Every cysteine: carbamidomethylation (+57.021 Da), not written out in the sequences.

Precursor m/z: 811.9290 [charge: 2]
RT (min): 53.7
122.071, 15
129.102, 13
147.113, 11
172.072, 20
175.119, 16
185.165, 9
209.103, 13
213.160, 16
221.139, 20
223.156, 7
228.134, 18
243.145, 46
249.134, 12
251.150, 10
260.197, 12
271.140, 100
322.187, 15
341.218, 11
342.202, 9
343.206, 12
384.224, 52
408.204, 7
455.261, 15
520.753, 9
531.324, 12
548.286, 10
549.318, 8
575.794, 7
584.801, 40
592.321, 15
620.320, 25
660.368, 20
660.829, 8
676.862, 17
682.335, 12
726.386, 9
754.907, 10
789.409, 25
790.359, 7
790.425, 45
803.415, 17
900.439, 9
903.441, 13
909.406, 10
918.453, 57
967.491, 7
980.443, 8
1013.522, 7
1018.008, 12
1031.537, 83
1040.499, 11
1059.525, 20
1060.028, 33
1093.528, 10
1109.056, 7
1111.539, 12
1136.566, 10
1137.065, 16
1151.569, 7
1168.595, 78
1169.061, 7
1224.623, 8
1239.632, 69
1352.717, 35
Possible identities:
- [Carbamyl]-AGVLAHLEEERDLK (very high, 99%)
Elemental formula: C69H115N21O24
Theoretical neutral mass: 1621.8424 Da
Mass error: +0.7 ppm
Matched intensity: 70%
Measured neutral mass: 1621.843 Da
Order not shown by the fragments: R11-D12
Assignments:
129.102 y1-H2O
147.113 y1
172.072 b2
185.165 VL-CO internal
209.103 AH internal
213.160 VL internal
223.156 HL-CO internal
243.145 a3
251.150 HL internal
260.197 y2
271.140 b3
322.187 LAH internal
341.218 GVLA internal
384.224 b4
455.261 b5
531.324 y4
575.794 y9-H2O 2+
584.801 y9 2+
592.321 b6
620.320 y10 2+
660.368 y5
676.862 y11 2+
682.335 b12 2+
754.907 y13 2+
789.409 y6
803.415 precursor-NH3 2+
900.439 y7-H2O
918.453 y7
1013.522 y8-H2O
1031.537 y8
1151.569 y9-NH3
1168.595 y9
1239.632 y10
1352.717 y11

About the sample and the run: In terms of species, the sample is from Homo sapiens. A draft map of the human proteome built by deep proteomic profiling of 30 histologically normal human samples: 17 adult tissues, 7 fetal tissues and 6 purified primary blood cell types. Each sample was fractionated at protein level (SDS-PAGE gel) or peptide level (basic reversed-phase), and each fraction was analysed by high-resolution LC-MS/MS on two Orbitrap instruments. Experimental condition: clinical group: histologically normal; time: adult; material: CD4+ T cells; extract: basic reversed-phase peptide fractionation; method: basic reversed-phase fractionation, LTQ Orbitrap Elite; fraction: 15. Peptides were produced with trypsin as the protease. The fragmentation method was HCD.